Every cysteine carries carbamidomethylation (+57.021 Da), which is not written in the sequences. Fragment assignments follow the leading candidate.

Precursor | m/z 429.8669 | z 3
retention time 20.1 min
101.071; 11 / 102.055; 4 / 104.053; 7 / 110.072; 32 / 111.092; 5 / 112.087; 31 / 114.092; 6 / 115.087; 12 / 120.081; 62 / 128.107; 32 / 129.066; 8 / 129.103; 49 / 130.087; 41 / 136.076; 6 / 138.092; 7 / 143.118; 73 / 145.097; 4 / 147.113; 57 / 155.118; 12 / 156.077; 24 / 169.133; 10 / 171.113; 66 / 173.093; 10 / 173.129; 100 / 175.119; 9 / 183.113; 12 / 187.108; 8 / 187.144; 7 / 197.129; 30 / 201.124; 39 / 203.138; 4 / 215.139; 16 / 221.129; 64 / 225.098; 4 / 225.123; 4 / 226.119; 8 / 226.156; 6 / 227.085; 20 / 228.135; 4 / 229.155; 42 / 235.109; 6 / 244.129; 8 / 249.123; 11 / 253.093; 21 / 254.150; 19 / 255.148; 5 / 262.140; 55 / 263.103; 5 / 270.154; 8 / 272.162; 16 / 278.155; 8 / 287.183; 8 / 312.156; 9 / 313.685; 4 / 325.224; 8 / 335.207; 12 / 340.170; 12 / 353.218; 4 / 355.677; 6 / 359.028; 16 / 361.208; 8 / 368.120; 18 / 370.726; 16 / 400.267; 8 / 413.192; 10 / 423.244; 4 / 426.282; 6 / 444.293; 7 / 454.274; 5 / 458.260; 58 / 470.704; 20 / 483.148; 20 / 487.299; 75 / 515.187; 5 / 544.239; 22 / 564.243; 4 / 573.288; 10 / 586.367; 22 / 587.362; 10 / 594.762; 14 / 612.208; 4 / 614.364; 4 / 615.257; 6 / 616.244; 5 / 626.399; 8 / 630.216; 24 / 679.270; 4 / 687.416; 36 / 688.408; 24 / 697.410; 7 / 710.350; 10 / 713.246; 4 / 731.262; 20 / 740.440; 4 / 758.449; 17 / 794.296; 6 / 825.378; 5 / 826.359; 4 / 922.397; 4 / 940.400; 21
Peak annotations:
- y1, 147.113
- y2, 262.140
- y3, 361.208
- y4, 458.260
- y5, 573.288
- y6, 710.350
- y6++, 355.677
- y7, 825.378
- y7++, 413.192
- y8, 940.400
- y8++, 470.704
- y9++, 544.239
- y10++, 594.762
- b2, 201.124
- y1-H2O, 129.103
- y1-NH3, 130.087
- y2-H2O, 244.129
- y8-H2O, 922.397
- b2-H2O, 183.113
- a2, 173.129
- int DPV, 312.156
- int DDH, 368.120
- int DDHD, 483.148
- int FDDH, 515.187
- imm(H), 110.072
- imm(F), 120.081
Peptide candidates:
#1 VTFDDHDPVDK, near certain
Monoisotopic mass: 1286.5779 Da
Backbone bonds with an ion: 10 of 10
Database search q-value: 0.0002
Source protein: Heterogeneous nuclear ribonucleoproteins A2/B1 (HNRNPA2B1, P22626)
Location: 158-168
Taxon: Homo sapiens
Termini: one end was not made by the enzyme

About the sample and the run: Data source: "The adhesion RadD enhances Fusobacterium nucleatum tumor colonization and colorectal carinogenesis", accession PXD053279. Origin (species): Homo sapiens. The sample: strain: HCT116 (prey membrane proteins); material: streptavidin pull-down eluate; genotype: wild type F. nucleatum bait; treatment: bait: biotinylated F. nucleatum membrane proteins. Enzyme: trypsin. Note that the data were acquired on Q Exactive HF with HCD fragmentation.